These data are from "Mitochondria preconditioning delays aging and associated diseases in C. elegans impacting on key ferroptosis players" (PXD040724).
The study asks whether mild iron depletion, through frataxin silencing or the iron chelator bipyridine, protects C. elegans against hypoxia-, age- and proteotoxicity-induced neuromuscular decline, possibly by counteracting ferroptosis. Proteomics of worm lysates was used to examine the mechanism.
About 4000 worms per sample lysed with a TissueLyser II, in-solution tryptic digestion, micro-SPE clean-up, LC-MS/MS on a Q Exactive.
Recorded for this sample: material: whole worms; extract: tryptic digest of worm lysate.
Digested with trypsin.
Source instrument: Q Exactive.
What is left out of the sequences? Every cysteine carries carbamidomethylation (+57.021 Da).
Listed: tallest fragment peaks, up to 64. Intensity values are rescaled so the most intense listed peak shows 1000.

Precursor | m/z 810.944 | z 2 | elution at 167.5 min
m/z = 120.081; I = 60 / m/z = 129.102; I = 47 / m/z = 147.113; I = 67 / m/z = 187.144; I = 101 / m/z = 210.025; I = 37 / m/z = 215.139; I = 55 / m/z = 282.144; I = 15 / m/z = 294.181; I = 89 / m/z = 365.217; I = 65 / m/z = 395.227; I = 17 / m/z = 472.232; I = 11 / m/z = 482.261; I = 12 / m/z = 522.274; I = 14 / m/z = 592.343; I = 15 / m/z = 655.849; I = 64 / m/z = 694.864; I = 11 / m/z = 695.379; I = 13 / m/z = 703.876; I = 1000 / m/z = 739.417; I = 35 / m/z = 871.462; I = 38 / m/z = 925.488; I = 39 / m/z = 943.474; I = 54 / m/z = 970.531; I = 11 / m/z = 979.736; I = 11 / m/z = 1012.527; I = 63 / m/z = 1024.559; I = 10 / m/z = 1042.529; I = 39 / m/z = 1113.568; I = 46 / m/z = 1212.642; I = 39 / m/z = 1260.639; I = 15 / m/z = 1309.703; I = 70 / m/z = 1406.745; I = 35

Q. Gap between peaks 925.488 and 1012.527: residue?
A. That is a gap of 87.039, so it matches serine (S) (residue mass 87.032).

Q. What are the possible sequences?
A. TLPPSLSWFGAVAFK, 99%

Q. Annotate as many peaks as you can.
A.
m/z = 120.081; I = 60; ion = immonium F / m/z = 129.102; I = 47; ion = y1-H2O / m/z = 147.113; I = 67; ion = y1 / m/z = 187.144; I = 101; ion = a2 / m/z = 210.025; I = 37; ion = n/a / m/z = 215.139; I = 55; ion = b2 / m/z = 282.144; I = 15; ion = internal PPS / m/z = 294.181; I = 89; ion = y2 / m/z = 365.217; I = 65; ion = y3 / m/z = 395.227; I = 17; ion = internal LPPS / m/z = 472.232; I = 11; ion = n/a / m/z = 482.261; I = 12; ion = internal PPSLS / m/z = 522.274; I = 14; ion = n/a / m/z = 592.343; I = 15; ion = y6 / m/z = 655.849; I = 64; ion = n/a / m/z = 694.864; I = 11; ion = y13-H2O²⁺ / m/z = 695.379; I = 13; ion = n/a / m/z = 703.876; I = 1000; ion = y13²⁺ / m/z = 739.417; I = 35; ion = y7 / m/z = 871.462; I = 38; ion = n/a / m/z = 925.488; I = 39; ion = y8 / m/z = 943.474; I = 54; ion = n/a / m/z = 970.531; I = 11; ion = n/a / m/z = 979.736; I = 11; ion = n/a / m/z = 1012.527; I = 63; ion = y9 / m/z = 1024.559; I = 10; ion = n/a / m/z = 1042.529; I = 39; ion = n/a / m/z = 1113.568; I = 46; ion = n/a / m/z = 1212.642; I = 39; ion = y11 / m/z = 1260.639; I = 15; ion = n/a / m/z = 1309.703; I = 70; ion = y12 / m/z = 1406.745; I = 35; ion = y13

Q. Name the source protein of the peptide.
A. Calponin-homology (CH) domain-containing protein (cpt-2, G5ECS9), residues 187 to 201.